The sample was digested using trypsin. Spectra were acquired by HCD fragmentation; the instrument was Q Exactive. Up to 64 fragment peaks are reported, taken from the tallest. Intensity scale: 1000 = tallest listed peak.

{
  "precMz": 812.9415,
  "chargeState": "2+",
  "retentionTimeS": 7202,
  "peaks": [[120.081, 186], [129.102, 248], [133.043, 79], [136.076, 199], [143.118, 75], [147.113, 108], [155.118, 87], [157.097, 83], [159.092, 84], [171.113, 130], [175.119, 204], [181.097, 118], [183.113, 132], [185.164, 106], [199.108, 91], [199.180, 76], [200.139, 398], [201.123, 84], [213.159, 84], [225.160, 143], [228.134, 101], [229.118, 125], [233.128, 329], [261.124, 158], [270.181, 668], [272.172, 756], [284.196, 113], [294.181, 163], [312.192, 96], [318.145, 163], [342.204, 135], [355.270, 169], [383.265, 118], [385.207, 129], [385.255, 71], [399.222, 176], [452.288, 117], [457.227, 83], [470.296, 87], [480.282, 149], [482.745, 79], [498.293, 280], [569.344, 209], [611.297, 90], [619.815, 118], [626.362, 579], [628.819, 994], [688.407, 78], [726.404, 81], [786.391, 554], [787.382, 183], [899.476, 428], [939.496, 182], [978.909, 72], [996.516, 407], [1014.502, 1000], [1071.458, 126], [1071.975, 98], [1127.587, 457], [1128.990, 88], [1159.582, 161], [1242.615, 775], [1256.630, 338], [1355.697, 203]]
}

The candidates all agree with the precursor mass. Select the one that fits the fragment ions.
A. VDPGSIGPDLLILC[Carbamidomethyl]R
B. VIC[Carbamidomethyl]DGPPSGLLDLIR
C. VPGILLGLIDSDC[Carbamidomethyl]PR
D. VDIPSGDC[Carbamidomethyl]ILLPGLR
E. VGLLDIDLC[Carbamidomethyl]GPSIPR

The answer is E. The counts of b and y ions that match are 1 for A, 3 for B, 2 for C, 1 for D and 16 for E.

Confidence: secure
Fragment assignments: a2 (129.102); C(cam) immonium (133.043); internal-GL-CO (143.118); b2 (157.097); internal-GL (171.113); y1 (175.119); internal-SI-H2O (183.113); internal-SI (201.123); internal-LD (229.118); b3 (270.181); y2 (272.172); internal-GLL (284.196); internal-LLD (342.204); a4 (355.270); b4 (383.265); y3 (385.255); internal-GLLD (399.222); internal-LDID (457.227); a5 (470.296); b5-H2O (480.282); b5 (498.293); y5 (569.344); y6 (626.362); b7 (726.404); y7 (786.391); y8 (899.476); y9 (1014.502); y10 (1127.587); y11 (1242.615); y12 (1355.697)